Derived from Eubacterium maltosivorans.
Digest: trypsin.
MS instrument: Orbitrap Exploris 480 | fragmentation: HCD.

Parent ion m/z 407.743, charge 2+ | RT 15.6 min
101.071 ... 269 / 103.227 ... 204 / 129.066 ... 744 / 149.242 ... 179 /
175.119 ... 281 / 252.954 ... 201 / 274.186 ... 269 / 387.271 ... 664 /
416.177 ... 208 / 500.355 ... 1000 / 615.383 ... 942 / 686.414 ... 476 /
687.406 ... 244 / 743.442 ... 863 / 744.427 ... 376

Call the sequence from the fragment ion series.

Precursor m/z 407.743 at 2+ works out to 813.471 Da neutral mass.

y-ion ladder, read starting at the C-terminus, from H2O plus a proton (19.018):
y1 175.119: +156.101 = R
y2 274.186: +99.067 = V
y3 387.271: +113.085 = L/I
y4 500.355: +113.084 = L/I
y5 615.383: +115.028 = D
y6 686.414: +71.031 = A
y7 743.442: +57.028 = G
Last y -> MH+ (whole peptide): 71.04 = A

The matched peptide reads AGADLLVR and has a calculated mass of 813.471 Da. The ladders do not distinguish L from I.

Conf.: almost certain
Ion assignments:
101.07  a_2
129.07  b_2
175.12  y_1
274.19  y_2
387.27  y_3
500.36  y_4
615.38  y_5
686.41  y_6
743.44  y_7